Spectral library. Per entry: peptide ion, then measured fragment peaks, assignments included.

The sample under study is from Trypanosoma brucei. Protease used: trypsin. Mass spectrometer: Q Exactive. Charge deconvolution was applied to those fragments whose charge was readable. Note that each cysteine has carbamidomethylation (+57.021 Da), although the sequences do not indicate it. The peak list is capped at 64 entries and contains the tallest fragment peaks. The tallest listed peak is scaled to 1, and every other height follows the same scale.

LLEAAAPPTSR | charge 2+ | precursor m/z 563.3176
```text
101.072 = 0.27
102.055 = 0.07 <imm(E)>
105.066 = 0.34
110.072 = 0.17
120.081 = 0.23
129.103 = 0.23
130.087 = 0.06
131.082 = 0.07
136.076 = 0.11
147.113 = 0.11
155.082 = 0.05
158.093 = 0.06 <y1-NH3>
159.092 = 0.14
173.129 = 0.12
175.119 = 0.26 <y1>
181.061 = 0.06
187.107 = 0.06
199.181 = 0.43 <a2>
201.087 = 0.06
201.124 = 0.09
209.092 = 0.05
213.033 = 0.08
215.140 = 0.07
216.098 = 0.06
217.082 = 0.08
220.075 = 0.07
226.119 = 0.09
227.176 = 0.23 <b2>
235.120 = 0.12
243.132 = 0.07
245.077 = 0.07
248.070 = 0.17
272.124 = 0.05 <EAA internal>
284.121 = 0.07
322.188 = 0.05
356.218 = 0.07 <b3>
357.251 = 0.13
385.207 = 0.07 <LEAA internal>
394.175 = 0.08
400.231 = 0.09
415.146 = 0.10
419.240 = 0.05
423.236 = 0.24
427.254 = 0.05 <b4>
540.280 = 0.08 <y5-NH3>
542.284 = 0.11
557.306 = 0.87 <y5>
560.294 = 0.44
627.337 = 0.07
628.343 = 0.34 <y6>
639.338 = 0.15
650.320 = 0.05
657.348 = 1.00
699.380 = 0.34 <y7>
770.418 = 0.39 <y8>
802.380 = 0.08
867.516 = 0.20
899.459 = 0.45 <y9>
911.403 = 0.07
923.452 = 0.06
974.430 = 0.07
1071.487 = 0.25
1107.576 = 0.13
1124.599 = 0.70
```
Assignment confidence: 0.99

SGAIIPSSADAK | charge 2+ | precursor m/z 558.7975
```text
101.072 = 0.08
102.056 = 0.15
104.054 = 0.11
110.072 = 0.12
120.081 = 0.14
129.103 = 0.31 <y1-H2O>
130.086 = 0.10 <y1-NH3>
136.076 = 0.15
140.071 = 0.16
145.061 = 0.12 <b2>
147.113 = 0.15 <y1>
157.134 = 0.13
158.083 = 0.04
159.092 = 0.10
159.113 = 0.05
167.081 = 0.05
171.077 = 0.09
171.113 = 0.05
175.120 = 0.18
185.092 = 0.18
185.128 = 0.10
187.072 = 0.04
195.076 = 0.07
199.181 = 0.08
201.124 = 0.06 <y2-NH3>
203.103 = 0.09
204.135 = 0.25
213.088 = 0.09
214.119 = 0.07
215.139 = 0.04
216.098 = 0.46 <b3>
218.150 = 0.08 <y2>
242.150 = 0.06 <GAI internal>
280.114 = 0.05
283.104 = 0.10
284.158 = 0.07
300.156 = 0.06
301.188 = 0.29 <a4>
309.120 = 0.13
327.130 = 0.20
329.182 = 0.39 <b4>
333.178 = 0.04 <y3>
351.203 = 0.19
382.169 = 0.10
441.142 = 0.06
458.186 = 0.13 <PSSAD internal>
511.234 = 0.33
547.235 = 0.04
578.271 = 0.05
598.307 = 0.07
618.322 = 0.15
622.264 = 0.16
640.277 = 0.27
657.320 = 0.05 <y7-H2O>
675.332 = 1.00 <y7>
717.390 = 0.08
771.318 = 0.16
788.416 = 0.30 <y8>
885.359 = 0.14
903.470 = 0.07
931.472 = 0.08
955.437 = 0.06
1127.491 = 0.15
1198.529 = 0.14
```
Assignment confidence: 0.99